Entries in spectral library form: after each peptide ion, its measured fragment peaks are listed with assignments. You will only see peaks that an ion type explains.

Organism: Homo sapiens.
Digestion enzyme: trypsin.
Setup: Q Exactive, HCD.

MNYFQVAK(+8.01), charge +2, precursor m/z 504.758
101.072 11 Imm-Q
104.053 100 Imm-M
120.081 65 Imm-F
136.076 15 Imm-Y
137.116 15 y(1)-H2O
155.127 23 y(1)
218.096 6 a(2)
226.165 21 y(2)
228.136 3 int. QV
229.065 13 b(2)-NH3
246.092 26 b(2)
250.119 7 int. NY-CO
276.135 17 int. FQ
278.114 8 int. NY
283.145 7 int. YF-CO
311.139 5 int. YF
325.233 16 y(3)
375.203 8 int. FQV
409.155 4 b(3)
425.183 7 int. NYF
435.281 6 y(4)-H2O
436.267 11 y(4)-NH3
439.199 13 int. YFQ
453.293 10 y(4)
600.361 24 y(5)
763.427 29 y(6)
860.438 12 y(7)-NH3
877.470 23 y(7)
Assignment confidence: high